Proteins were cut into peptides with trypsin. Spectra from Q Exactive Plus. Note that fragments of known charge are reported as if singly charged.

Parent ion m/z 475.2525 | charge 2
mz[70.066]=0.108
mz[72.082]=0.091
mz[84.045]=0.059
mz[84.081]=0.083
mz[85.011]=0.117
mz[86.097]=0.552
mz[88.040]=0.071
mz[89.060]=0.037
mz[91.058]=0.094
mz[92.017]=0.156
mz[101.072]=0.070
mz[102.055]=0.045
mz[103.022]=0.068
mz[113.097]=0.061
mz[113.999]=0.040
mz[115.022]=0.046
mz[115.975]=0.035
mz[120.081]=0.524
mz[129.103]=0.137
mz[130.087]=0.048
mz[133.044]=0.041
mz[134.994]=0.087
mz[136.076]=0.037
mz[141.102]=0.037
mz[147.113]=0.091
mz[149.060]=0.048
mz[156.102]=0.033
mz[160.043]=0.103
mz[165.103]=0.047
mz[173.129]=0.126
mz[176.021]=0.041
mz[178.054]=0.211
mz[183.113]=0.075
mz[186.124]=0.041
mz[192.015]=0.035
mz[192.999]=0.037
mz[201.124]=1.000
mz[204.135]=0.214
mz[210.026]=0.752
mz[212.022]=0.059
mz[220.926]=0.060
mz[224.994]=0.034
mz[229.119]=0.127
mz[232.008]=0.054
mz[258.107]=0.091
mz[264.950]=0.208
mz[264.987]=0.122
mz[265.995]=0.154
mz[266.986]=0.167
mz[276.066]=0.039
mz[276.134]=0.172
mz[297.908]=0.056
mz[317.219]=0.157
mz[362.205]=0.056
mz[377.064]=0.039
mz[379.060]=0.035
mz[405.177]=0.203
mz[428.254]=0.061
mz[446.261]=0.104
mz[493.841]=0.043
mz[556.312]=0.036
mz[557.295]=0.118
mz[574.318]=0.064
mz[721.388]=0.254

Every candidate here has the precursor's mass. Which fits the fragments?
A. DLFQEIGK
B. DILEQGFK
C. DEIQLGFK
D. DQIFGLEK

A, i.e. DLFQEIGK. Series b and y, matched ions: 7 for A, 3 for B, 1 for C and 2 for D.

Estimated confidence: near certain
Assignments:
  84.045 imm E-H2O
  84.081 imm K-NH3
  86.097 imm L/I
  88.040 a1
  101.072 imm Q
  102.055 imm E
  120.081 imm F
  129.103 y1-H2O
  130.087 y1-NH3
  147.113 y1
  186.124 y2-H2O
  201.124 a2
  204.135 y2
  229.119 b2
  258.107 internal-QE
  276.134 internal-FQ
  317.219 y3
  405.177 internal-FQE
  428.254 y4-H2O
  446.261 y4
  556.312 y5-H2O
  557.295 y5-NH3
  574.318 y5
  721.388 y6